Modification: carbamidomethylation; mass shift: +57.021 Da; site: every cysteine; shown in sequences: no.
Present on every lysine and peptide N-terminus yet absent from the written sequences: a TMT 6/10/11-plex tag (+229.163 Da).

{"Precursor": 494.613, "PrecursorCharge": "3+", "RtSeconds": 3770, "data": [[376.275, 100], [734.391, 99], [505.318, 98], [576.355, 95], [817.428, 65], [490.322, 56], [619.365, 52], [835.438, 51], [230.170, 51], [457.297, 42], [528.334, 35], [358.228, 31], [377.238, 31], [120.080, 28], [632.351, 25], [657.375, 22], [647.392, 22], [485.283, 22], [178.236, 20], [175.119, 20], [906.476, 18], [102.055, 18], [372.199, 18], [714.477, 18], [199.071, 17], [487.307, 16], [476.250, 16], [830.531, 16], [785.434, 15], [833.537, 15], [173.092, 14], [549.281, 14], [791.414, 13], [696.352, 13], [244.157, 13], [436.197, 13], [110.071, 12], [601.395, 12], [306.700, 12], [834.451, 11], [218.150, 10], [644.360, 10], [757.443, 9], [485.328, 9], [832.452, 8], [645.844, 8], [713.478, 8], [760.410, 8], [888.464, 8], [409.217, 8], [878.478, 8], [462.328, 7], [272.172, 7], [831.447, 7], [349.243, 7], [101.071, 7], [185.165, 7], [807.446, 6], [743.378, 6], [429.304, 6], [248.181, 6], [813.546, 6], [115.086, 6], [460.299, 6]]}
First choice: FIEDTAAEK
Match probability: 99%
Not ruled out: n/a
Molecular formula: C61[13C]8H110N12[15N]2O21 | Intensity explained: 60% | Protein: N-acyl-aliphatic-L-amino acid amidohydrolase (GFUS, A0ABI8A0W7) | Location: 260-268 | Taxon: Felis catus
Ions assigned: 102.055 is imm(E) | 120.080 is imm(F) | 173.092 is TA internal | 230.170 is intact tag | 244.157 is y2-H2O++ | 349.243 is a1 | 376.275 is y1 | 377.238 is b1 | 462.328 is a2 | 487.307 is y2-H2O | 490.322 is b2 | 505.318 is y2 | 576.355 is y3 | 619.365 is b3 | 647.392 is y4 | 734.391 is b4 | 807.446 is a5 | 817.428 is b5-H2O | 835.438 is b5 | 878.478 is a6 | 888.464 is b6-H2O | 906.476 is b6

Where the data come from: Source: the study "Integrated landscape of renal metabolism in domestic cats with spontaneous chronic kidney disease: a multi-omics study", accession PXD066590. The sample material stems from Felis catus. The sample: material: kidney medulla. The proteins had been digested by trypsin. What were the spectra measured on? Orbitrap Fusion Lumos.